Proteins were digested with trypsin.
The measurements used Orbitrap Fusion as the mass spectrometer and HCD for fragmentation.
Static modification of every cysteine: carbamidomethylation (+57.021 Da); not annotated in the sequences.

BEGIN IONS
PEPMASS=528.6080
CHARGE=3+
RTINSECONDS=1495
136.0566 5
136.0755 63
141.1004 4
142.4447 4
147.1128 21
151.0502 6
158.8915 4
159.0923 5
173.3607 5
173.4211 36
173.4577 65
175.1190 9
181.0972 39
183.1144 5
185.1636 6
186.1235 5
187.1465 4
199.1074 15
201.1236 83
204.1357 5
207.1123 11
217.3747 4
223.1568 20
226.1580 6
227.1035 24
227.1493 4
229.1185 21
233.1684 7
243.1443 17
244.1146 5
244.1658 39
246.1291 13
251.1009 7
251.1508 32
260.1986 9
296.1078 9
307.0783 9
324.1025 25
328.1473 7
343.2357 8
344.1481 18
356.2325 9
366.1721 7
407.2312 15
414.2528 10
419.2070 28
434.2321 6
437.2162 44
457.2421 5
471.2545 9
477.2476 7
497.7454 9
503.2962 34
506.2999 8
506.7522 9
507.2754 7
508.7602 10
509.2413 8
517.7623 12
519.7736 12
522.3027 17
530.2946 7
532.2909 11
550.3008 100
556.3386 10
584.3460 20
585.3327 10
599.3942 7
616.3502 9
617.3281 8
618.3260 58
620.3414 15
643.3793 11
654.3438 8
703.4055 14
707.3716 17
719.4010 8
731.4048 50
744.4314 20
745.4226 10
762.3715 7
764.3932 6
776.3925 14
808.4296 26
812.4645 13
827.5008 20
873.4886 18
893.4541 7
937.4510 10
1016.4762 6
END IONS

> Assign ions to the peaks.
147.1128 [y1]; 223.1568 [a2]; 251.1508 [b2]; 260.1986 [y2]; 328.1473 [int(PET)]; 343.2357 [y3-64]; 366.1721 [b3]; 407.2312 [y3]; 419.2070 [b4-18]; 437.2162 [b4]; 506.2999 [y4]; 507.2754 [parent-64^3]; 508.7602 [y9-18^2]; 509.2413 [y9-17^2]; 517.7623 [y9^2]; 522.3027 [a5]; 532.2909 [b5-18]; 550.3008 [b5]; 620.3414 [y5]; 643.3793 [y6-64]; 707.3716 [y6]; 776.3925 [b7]; 808.4296 [y7]; 937.4510 [y8]

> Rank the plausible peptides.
{"HLN[+0.9840]ALPETSNVM[+15.9949]LK": "98%"}

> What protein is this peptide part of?
Fructose-bisphosphate aldolase class 1 (fda, Q8RGH3), residues 200 to 213.

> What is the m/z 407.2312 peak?
You are looking at y3 at m/z 407.2312, which corresponds to the last 3 residues (MLK), charge 1+.

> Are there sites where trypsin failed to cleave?
No missed cleavages.